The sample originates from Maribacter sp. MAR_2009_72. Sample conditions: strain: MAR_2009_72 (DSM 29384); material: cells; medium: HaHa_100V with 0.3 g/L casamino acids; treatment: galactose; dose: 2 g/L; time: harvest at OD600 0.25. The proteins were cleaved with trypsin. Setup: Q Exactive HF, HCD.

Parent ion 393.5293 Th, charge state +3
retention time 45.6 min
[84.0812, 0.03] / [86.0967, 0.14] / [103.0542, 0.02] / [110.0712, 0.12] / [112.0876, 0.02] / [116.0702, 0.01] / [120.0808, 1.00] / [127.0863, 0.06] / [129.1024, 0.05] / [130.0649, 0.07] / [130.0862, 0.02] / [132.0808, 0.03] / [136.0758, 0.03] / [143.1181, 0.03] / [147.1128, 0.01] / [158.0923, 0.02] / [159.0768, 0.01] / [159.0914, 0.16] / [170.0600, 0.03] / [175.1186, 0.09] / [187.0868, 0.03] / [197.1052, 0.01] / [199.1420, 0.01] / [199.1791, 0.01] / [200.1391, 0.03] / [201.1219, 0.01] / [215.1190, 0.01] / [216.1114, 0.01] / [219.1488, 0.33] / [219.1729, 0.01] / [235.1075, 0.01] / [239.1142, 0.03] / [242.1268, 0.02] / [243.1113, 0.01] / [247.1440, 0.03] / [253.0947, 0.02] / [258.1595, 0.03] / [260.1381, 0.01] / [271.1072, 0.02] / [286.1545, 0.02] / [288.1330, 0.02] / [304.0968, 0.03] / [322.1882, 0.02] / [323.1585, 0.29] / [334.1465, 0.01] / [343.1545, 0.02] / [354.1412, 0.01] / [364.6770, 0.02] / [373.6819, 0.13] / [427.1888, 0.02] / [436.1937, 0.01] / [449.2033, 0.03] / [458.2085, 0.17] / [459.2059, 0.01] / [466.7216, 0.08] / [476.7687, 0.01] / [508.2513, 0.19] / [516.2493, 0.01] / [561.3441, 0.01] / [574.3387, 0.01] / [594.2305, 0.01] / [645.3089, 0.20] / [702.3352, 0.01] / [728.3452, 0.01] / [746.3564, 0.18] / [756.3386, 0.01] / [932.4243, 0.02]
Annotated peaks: 175.1186 = y1 +R; 322.1882 = y2 +F; 508.2513 = y4 +DA; 645.3089 = y5 +H; 323.1585 = y5^2; 746.3564 = y6 +T; 373.6819 = y6^2; 466.7216 = y7^2 +W; 247.1440 = b2 +FV; 158.0923 = y1-NH3; 728.3452 = y6-H2O; 364.6770 = y6-H2O^2; 458.2085 = y7-NH3^2; 219.1488 = a2; 239.1142 = TH internal; 253.0947 = HD internal; 258.1595 = VW-CO internal; 260.1381 = WT-CO internal; 286.1545 = VW internal; 288.1330 = WT internal; 354.1412 = THD internal; 110.0712 = imm. H; 112.0876 = imm. R-NH3; 120.0808 = imm. F; 159.0914 = imm. W
Peptide matches:
1) FVWTHDAFR	confident
Modified residues: none
Elemental formula: C57H75N15O13
Calculated mass: 1177.5669 Da
Mass error: -0.7 ppm
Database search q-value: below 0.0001
Precursor neutral mass: 1177.566 Da
Order taken from the database: F1-V2, D6-A7